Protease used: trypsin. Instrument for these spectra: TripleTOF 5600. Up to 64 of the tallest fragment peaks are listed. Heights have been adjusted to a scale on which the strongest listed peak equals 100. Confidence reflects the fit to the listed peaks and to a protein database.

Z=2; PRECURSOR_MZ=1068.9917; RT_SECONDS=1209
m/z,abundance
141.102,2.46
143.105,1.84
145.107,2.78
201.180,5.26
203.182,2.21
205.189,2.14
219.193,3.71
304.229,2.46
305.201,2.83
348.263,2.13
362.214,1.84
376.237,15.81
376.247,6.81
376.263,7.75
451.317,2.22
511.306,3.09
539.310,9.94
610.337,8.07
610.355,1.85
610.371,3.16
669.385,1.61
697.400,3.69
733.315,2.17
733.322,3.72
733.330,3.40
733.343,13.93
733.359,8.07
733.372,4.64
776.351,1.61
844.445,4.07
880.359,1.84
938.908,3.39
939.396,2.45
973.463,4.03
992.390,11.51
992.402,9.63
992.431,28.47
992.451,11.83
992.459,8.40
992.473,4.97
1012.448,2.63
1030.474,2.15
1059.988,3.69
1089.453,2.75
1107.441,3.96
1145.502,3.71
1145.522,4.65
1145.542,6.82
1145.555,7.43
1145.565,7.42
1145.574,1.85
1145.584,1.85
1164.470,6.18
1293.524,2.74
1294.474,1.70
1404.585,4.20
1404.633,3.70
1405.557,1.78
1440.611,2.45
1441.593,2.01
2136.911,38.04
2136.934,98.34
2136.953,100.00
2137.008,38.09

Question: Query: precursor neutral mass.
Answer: Neutral mass = 2 × (m/z − 1.00728) = 2135.969 Da.

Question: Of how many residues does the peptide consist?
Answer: Its length is 18 residues.

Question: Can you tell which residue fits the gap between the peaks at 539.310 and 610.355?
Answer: The two peaks differ by 71.045; this matches alanine (A), residue mass 71.037.

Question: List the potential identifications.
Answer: [iTRAQ8plex]-AYASFEGN[Deamidated]GSDGGSRDEL (prob. 0.99)

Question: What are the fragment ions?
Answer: b1 = 376.247 | a2 = 511.306 | b2 = 539.310 | b3 = 610.355 | y7 = 733.343 | b5 = 844.445 | b16^2+ = 938.908 | y10 = 992.431 | prec-H2O^2+ = 1059.988 | y11-H2O = 1089.453 | y11 = 1107.441 | b8 = 1145.542 | y12 = 1164.470 | y13 = 1293.524 | b11 = 1404.633 | y14 = 1440.611 | prec = 2136.953

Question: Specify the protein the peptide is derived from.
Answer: N-acyl-aliphatic-L-amino acid amidohydrolase (Ahy_A04g018980, A0A445DF26), residues 439 to 456 (shared; other genes: 1).

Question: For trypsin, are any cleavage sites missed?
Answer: 1 (after R15).